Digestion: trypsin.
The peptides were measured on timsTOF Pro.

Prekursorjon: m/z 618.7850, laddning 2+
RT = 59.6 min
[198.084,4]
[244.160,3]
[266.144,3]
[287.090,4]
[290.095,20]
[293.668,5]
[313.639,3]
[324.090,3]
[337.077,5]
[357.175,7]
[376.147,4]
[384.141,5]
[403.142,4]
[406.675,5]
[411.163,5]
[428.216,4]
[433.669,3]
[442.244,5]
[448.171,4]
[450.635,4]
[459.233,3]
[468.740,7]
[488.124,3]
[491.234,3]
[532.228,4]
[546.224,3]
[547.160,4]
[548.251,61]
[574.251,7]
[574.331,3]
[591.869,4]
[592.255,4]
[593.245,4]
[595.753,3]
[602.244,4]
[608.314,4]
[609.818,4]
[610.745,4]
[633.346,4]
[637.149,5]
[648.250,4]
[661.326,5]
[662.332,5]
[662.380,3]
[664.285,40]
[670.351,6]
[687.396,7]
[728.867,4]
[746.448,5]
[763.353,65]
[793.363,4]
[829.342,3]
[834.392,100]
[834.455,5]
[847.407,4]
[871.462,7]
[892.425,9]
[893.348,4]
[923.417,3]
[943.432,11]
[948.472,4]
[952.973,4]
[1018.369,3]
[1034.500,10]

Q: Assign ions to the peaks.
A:
  290.095 b3
  532.228 y4-NH3
  664.285 y5
  763.353 y6
  834.392 y7
  1034.500 y9

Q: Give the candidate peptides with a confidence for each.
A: SDSIAVDWMGR (high, 98%)

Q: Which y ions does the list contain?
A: y5, y6, y7 and y9.